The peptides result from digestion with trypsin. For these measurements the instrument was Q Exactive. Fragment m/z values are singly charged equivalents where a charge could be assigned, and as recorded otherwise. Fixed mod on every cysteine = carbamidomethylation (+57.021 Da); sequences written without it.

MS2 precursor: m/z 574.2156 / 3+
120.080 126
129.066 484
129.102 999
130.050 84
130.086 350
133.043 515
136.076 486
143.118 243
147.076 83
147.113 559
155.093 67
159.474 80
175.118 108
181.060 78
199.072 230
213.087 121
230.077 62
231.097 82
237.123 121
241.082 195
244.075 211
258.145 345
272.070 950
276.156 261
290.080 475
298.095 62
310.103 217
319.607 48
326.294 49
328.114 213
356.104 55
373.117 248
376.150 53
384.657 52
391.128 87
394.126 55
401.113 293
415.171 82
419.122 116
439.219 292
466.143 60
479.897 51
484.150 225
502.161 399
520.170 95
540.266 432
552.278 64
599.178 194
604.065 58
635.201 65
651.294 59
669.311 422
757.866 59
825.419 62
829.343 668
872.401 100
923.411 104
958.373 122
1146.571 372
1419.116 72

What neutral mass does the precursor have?
1719.625 Da, which is the difference m/z − 1.00728 multiplied by 3.

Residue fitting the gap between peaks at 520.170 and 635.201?
Difference 115.031, in line with aspartate (D) (residue mass 115.027).

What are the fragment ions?
- 147.113: y1
- 276.156: y2
- 439.219: y3
- 540.266: y4
- 669.311: y5
- 829.343: y6
- 415.171: y6(2+)
- 958.373: y7
- 290.080: b2
- 419.122: b3
- 520.170: b4
- 635.201: b5
- 129.102: y1-18
- 130.086: y1-17
- 258.145: y2-18
- 651.294: y5-18
- 272.070: b2-18
- 401.113: b3-18
- 502.161: b4-18
- 391.128: a3
- 213.087: int(ET-18)
- 231.097: int(ET)
- 133.043: imm(C(cam))
- 136.076: imm(Y)

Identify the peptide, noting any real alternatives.
1. ECETDQECETYEK, 99%